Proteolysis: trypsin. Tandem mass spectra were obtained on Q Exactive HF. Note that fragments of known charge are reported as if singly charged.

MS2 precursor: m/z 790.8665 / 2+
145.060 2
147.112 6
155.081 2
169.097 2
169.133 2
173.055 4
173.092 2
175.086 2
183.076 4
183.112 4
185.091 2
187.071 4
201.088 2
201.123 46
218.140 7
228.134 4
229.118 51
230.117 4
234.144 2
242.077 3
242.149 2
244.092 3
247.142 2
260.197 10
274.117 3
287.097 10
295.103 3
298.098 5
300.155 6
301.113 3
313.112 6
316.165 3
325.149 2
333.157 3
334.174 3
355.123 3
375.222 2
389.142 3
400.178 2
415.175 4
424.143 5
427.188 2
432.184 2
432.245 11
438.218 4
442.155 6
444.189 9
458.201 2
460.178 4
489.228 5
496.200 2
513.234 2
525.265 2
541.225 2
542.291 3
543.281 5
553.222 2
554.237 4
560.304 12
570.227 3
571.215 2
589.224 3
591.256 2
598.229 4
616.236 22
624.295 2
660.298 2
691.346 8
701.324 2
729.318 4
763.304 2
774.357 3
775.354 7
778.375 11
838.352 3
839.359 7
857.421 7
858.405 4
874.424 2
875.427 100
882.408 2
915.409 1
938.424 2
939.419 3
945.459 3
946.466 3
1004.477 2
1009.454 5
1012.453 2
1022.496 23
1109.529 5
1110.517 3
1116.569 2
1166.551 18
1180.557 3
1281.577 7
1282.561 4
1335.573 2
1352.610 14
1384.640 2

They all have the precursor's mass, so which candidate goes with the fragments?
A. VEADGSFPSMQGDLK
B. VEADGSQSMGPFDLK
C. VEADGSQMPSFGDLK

Option A.

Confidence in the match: near certain, 99%
Labelled peaks: 147.112 (y1) | 260.197 (y2) | 375.222 (y3) | 432.245 (y4) | 560.304 (y5) | 691.346 (y6) | 778.375 (y7) | 875.427 (y8) | 438.218 (y8++) | 1022.496 (y9) | 1109.529 (y10) | 1166.551 (y11) | 1281.577 (y12) | 1352.610 (y13) | 229.118 (b2) | 300.155 (b3) | 542.291 (y5-H2O) | 543.281 (y5-NH3) | 857.421 (y8-H2O) | 858.405 (y8-NH3) | 1004.477 (y9-H2O) | 541.225 (b6-H2O) | 201.123 (a2) | 145.060 (int(GS)) | 173.055 (int(DG)) | 173.092 (int(EA-CO)) | 183.076 (int(EA-H2O)) | 185.091 (int(PS)) | 187.071 (int(AD)) | 201.088 (int(EA)) | 244.092 (int(ADG)) | 301.113 (int(QGD)) | 444.189 (int(PSMQ)) | 616.236 (int(PSMQGD))